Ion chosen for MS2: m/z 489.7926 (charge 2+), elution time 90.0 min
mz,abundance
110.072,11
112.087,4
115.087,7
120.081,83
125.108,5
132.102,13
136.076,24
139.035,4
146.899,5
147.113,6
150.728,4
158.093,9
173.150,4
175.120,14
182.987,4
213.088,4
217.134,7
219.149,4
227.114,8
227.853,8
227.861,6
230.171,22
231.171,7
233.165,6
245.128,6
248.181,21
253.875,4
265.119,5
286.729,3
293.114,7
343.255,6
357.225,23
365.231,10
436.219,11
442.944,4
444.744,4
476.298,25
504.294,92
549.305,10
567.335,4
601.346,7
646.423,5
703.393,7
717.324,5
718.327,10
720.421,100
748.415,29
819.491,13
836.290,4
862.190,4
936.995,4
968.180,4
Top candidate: RSIFPFVL [near certain]
PTMs: none; Calculated mass: 977.5698 Da; Mass error: +0.8 ppm; Share of listed intensity explained: 56%; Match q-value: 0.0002
Fragment ions:
132.102 y1
231.171 y2
357.225 b3
504.294 b4
601.346 b5
748.415 b6
227.114 b2-NH3
476.298 a4
720.421 a6
112.087 immonium R-NH3
120.081 immonium F

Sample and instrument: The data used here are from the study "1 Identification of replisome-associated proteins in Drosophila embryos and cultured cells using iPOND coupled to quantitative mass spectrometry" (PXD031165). In terms of species, the sample is from Drosophila melanogaster. Sample details: extract: iPOND streptavidin pull-down of EdU-labelled nascent chromatin; multiplexed conditions: EdU pulse and thymidine chase replicates. The peptides result from digestion with trypsin. The experiment used HCD for fragmentation.